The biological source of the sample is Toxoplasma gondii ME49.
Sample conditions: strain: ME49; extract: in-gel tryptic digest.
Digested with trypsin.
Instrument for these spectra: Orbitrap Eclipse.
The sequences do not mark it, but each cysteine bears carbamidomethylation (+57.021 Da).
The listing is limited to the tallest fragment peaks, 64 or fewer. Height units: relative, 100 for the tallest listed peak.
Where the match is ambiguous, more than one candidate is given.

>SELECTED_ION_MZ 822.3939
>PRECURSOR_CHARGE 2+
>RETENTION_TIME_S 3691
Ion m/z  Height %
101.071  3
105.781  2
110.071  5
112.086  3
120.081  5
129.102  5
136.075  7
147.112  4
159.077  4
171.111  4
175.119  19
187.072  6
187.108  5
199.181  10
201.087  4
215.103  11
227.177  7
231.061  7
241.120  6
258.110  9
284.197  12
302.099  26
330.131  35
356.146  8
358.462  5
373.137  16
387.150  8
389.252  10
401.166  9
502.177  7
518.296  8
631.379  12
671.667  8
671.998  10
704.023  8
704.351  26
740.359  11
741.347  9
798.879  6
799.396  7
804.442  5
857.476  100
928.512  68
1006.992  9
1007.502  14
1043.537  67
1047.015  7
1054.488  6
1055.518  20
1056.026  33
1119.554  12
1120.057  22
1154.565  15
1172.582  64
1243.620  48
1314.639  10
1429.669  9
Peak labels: [(175.119, "y1 +R"), (389.252, "y3 +TL"), (518.296, "y4 +E"), (631.379, "y5 +I"), (857.476, "y7 +PE"), (928.512, "y8 +A"), (1043.537, "y9 +D"), (1172.582, "y10 +E"), (1243.620, "y11 +A"), (215.103, "b2 +VD"), (330.131, "b3 +D"), (401.166, "b4 +A"), (1154.565, "y10-H2O"), (187.108, "a2"), (159.077, "internal DA-CO"), (187.072, "internal DA"), (201.087, "internal AE"), (231.061, "internal DD"), (258.110, "internal DAA"), (302.099, "internal DDA"), (373.137, "internal DDAA"), (387.150, "internal DAAE"), (112.086, "Imm-R-NH3")]
ID: VDDAAEDAPEIETLR
How sure: very strong, 99%
Modified residues: none | Formula: C68H110N18O29 | Calculated mass: 1642.7686 Da | Intensity explained: 63% | Backbone bonds with an ion: 11 of 14 | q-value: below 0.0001 | Organism: Toxoplasma gondii | Precursor neutral mass: 1642.773 Da | Order not fixed by the main ion series: V1-D2, P9-E10, T13-L14